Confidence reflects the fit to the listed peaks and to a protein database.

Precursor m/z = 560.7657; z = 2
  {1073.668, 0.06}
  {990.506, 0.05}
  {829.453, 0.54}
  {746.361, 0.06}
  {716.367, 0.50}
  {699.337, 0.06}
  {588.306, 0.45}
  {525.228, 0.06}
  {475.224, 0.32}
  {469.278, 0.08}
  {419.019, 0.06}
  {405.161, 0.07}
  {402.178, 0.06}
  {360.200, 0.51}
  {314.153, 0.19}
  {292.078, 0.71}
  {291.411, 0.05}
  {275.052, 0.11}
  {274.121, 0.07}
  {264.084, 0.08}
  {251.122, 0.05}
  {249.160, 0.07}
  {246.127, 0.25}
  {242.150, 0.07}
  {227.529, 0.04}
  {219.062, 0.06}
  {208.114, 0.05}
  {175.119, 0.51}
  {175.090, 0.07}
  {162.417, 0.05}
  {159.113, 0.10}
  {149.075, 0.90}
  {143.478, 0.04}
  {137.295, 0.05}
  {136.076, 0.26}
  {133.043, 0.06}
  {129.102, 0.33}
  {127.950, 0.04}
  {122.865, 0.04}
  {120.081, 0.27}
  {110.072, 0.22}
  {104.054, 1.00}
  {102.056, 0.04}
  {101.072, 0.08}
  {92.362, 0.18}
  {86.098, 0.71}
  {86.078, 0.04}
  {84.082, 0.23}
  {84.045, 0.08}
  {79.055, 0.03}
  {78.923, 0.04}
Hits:
1. MC[Carbamidomethyl]LQIDNAR - 99%
Mods: carbamidomethylation on C2
Molecular formula: C44H77N15O15S2
Precursor mass error: +0.3 ppm
Intensity explained: 61%
Cleavages seen: 6 of 8
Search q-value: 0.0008
Source protein: Keratin, type I cytoskeletal 18 (LOC106572756, A0A1S3MHK7)
Residues: 159-167
Species: Salmo salar
Stretches of unproven order: M1-C2, N7-A8
Interpreted peaks: y1 (175.119), y3 (360.200), y4 (475.224), y5 (588.306), y6 (716.367), y7 (829.453), b2 (292.078), b3 (405.161), y6-17 (699.337), a2 (264.084), internal LQ (242.150), internal C[Carbamidomethyl]L-28 (246.127), internal C[Carbamidomethyl]L (274.121), internal C[Carbamidomethyl]LQ (402.178), Q-17 immonium (84.045), L/I immonium (86.098), Q immonium (101.072), M immonium (104.054), C(cam) immonium (133.043)

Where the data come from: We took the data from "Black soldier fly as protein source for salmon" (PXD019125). Species of origin: Salmo salar. Skin mucus soluble protein (20 µg in PBS, pH 8 with ammonium bicarbonate) digested with trypsin overnight; nanoLC (Ultimate 3000) coupled to Q Exactive LC-MS/MS; MaxQuant label-free (MaxLFQ) quantification against salmon proteome. Sample conditions: material: skin mucus; time: 7 weeks of feeding. The protease used was trypsin. Run on Q Exactive, fragmented with HCD.